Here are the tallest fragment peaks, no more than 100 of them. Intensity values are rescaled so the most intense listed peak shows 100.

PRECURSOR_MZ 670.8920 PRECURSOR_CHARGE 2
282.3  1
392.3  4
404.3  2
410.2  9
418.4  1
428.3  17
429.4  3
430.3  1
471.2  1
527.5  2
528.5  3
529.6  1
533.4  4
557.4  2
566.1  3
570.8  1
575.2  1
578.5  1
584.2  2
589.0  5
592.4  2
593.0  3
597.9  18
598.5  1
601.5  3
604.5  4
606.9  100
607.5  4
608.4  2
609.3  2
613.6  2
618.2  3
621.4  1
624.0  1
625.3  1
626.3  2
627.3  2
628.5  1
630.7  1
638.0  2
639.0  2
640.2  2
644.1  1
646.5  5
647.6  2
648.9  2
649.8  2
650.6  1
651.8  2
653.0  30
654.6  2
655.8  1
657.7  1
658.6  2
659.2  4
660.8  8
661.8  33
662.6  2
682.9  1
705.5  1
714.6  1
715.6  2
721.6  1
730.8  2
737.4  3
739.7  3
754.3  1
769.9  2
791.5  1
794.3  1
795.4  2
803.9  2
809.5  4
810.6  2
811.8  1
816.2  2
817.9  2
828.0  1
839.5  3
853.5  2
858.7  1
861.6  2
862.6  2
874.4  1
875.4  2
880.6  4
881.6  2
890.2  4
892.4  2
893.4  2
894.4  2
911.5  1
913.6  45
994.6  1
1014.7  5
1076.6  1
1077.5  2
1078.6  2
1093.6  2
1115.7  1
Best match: GAPTTPLVSVAVTK (0.99)
Precursor neutral mass: 1339.769 Da | Residues the ladder does not order: G1-A2, P3-T4, P6-V8, S9-V12, T13-K14
Assigned peaks: {"b5-H2O": 410.2, "b5": 428.3, "b5 M+1": 429.4, "y12-H2O++": 597.9, "y6": 604.5, "y12++": 606.9, "prec-H2O++": 661.8, "b8": 737.4, "y9": 913.6, "y10": 1014.7, "b12": 1093.6}

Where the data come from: The sample was sourced from Magallana gigas. The sample: material: gill mitochondria. enzyme=trypsin. Fragmented by CID. MS2 resolution: low (0.5 m/z tolerance).